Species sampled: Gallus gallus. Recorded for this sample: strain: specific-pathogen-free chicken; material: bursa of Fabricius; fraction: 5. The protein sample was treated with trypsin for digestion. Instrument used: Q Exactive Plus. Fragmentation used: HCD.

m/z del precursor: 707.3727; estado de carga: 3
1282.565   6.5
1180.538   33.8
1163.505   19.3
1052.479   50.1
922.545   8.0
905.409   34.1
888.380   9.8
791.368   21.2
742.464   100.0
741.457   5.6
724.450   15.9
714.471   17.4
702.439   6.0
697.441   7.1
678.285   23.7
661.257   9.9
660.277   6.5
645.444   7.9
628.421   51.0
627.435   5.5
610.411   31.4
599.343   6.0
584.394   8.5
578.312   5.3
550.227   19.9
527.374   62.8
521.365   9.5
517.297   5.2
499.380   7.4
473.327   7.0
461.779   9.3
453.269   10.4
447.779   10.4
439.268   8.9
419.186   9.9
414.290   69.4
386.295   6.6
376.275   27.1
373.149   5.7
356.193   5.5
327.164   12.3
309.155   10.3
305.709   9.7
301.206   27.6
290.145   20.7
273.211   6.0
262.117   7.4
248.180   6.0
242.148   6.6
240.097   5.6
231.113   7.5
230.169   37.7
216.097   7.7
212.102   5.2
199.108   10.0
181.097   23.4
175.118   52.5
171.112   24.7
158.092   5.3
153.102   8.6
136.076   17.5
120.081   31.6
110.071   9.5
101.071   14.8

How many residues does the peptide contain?
Its length is 16 residues.

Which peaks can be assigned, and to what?
y1 +R 175.118; y2 +D 290.145; y3 +E 419.186; y4 +M 550.227; y5 +Q 678.285; y6 +L 791.368; y7 +N 905.409; y8 +F 1052.479; y9 +Q 1180.538; b1 +[TMT6plex]-A 301.206; b2 +L 414.290; b3 +I 527.374; b4 +T 628.421; b5 +N 742.464; y1-NH3 158.092; y5-H2O 660.277; y5-NH3 661.257; y7-NH3 888.380; y9-NH3 1163.505; b4-H2O 610.411; b5-H2O 724.450; b7-H2O 922.545; a1 273.211; a2 386.295; a3 499.380; a5 714.471; int. PT-CO 171.112; int. PT-H2O 181.097; int. PT 199.108; int. NP 212.102; int. TN 216.097; int. LQ 242.148; int. FN 262.117; int. PTQ-H2O 309.155; int. PTQ 327.164; int. NLQ 356.193; imm. Q 101.071; imm. F 120.081; cleaved tag 230.169

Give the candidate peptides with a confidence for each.
[TMT6plex]-ALITNPTQFNLQMEDR - 0.99

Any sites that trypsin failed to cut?
No site was missed.